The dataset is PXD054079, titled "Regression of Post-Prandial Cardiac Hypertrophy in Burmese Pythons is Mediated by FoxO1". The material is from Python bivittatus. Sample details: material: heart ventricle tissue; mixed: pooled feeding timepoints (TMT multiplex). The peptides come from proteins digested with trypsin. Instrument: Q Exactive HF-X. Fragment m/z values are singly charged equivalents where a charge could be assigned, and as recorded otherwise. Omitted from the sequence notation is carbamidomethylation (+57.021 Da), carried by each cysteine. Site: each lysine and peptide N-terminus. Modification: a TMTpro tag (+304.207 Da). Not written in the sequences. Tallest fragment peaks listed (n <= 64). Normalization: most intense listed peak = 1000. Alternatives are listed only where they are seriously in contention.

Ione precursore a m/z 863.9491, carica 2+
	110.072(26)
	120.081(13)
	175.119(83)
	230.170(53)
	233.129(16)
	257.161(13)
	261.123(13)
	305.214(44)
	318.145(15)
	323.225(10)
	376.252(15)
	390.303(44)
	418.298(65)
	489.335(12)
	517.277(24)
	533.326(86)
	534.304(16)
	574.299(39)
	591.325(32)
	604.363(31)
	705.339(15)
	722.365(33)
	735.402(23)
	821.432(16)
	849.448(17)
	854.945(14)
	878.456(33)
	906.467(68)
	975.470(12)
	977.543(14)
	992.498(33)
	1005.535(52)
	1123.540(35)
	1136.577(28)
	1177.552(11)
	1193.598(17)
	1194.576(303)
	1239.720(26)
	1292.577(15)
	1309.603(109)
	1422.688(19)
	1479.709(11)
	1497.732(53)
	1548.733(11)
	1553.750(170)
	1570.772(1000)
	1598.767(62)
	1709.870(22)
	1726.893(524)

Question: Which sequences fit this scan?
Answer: IDAMNGVMGPYVR [near certain, 99%]

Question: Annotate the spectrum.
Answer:
175.12: y1
257.16: y2-NH3
305.21: intact tag
318.15: internal-GPY
390.30: a1
418.30: b1
517.28: y4-NH3
533.33: b2
534.30: y4
574.30: y5-NH3
591.33: y5
604.36: b3
705.34: y6-NH3
722.37: y6
735.40: b4
821.43: y7
849.45: b5
854.95: prec-H2O++
878.46: y8
906.47: b6
975.47: y9-NH3
977.54: a7
992.50: y9
1005.54: b7
1123.54: y10
1136.58: b8
1177.55: y11-NH3
1193.60: b9
1194.58: y11
1292.58: y12-NH3
1309.60: y12
1726.89: prec

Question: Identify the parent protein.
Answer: Phosphoglucomutase-like protein 5 (PGM5, A0A9F2WHC1), residues 227 to 239.

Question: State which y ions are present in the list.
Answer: y1, y4, y5, y6, y7, y8, y9, y10, y11 and y12.

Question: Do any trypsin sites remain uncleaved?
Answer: No, none.

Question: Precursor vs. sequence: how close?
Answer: The error is -1.8 ppm relative to the theoretical m/z of 863.9506.